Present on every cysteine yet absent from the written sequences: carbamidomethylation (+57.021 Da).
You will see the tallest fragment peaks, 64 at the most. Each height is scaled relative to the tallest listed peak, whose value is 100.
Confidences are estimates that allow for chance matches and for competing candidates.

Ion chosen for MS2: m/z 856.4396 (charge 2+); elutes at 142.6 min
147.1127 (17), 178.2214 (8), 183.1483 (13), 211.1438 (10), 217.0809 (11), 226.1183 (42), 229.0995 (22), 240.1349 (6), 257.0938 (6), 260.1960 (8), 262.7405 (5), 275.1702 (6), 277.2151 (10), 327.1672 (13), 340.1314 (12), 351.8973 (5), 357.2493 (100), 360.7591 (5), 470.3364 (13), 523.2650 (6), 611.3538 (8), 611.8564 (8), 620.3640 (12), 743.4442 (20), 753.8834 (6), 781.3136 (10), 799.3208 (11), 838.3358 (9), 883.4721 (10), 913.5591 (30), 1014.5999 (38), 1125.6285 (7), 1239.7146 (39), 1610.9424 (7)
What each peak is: nothing assigned
Likeliest peptide: no peptide assigned
Neutral mass: 1710.865 Da

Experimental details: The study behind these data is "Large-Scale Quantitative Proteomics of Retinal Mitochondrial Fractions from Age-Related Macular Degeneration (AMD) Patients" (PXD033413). Sample origin: Homo sapiens. Sample conditions: material: retinal pigment epithelium, organelle-enriched fraction; clinical group: no AMD (Minnesota Grading System stage 1). For digestion, trypsin was used. The mass spectrometer was Orbitrap Fusion Lumos.